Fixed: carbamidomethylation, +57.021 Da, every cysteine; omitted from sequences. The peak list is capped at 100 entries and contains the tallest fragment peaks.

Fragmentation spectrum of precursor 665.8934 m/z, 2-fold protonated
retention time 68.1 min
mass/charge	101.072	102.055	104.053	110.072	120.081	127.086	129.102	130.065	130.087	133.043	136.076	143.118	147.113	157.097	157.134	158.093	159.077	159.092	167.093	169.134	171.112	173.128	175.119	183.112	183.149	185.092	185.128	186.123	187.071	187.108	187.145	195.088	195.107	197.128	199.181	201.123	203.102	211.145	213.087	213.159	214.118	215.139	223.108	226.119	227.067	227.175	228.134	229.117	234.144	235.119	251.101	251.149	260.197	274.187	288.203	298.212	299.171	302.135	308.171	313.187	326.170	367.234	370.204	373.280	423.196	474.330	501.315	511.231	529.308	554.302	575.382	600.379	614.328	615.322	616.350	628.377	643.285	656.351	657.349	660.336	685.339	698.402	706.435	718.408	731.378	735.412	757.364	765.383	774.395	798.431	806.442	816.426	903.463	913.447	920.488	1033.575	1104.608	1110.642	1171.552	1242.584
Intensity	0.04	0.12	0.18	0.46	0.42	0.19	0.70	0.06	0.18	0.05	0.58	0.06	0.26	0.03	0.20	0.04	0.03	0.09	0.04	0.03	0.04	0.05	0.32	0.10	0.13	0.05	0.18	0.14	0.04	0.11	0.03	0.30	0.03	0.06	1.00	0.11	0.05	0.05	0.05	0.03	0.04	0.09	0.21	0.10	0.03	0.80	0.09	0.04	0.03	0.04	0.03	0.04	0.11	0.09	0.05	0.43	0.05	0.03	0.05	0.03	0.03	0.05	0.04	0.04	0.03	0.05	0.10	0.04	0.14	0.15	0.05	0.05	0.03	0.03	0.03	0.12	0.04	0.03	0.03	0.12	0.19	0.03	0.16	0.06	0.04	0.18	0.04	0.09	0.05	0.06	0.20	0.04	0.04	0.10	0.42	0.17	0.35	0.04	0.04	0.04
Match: LLALNACTTLIK
How sure: 99%
Modifications: only the fixed ones | Molecular formula: C59H107N15O17S | Precursor mass error: +2.4 ppm | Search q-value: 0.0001 | Protein: Maestro heat-like repeat-containing protein family member 1 (DPMN_177843, A0A9D4IM11) | Stretches of unproven order: none
Assignments: y1-H2O (129.102) | y1-NH3 (130.087) | immonium C(cam) (133.043) | y1 (147.113) | a2 (199.181) | b2 (227.175) | y2 (260.197) | b3 (298.212) | internal ALN (299.171) | y3 (373.280) | y4 (474.330) | y5 (575.382) | y6 (735.412) | y7 (806.442) | y8-NH3 (903.463) | y8 (920.488) | y9 (1033.575) | y10 (1104.608)

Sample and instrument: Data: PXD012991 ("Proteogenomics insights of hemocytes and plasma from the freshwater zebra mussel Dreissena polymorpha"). The origin of the sample is Dreissena polymorpha. The digest was prepared with trypsin. Mass spectrometer: Q Exactive.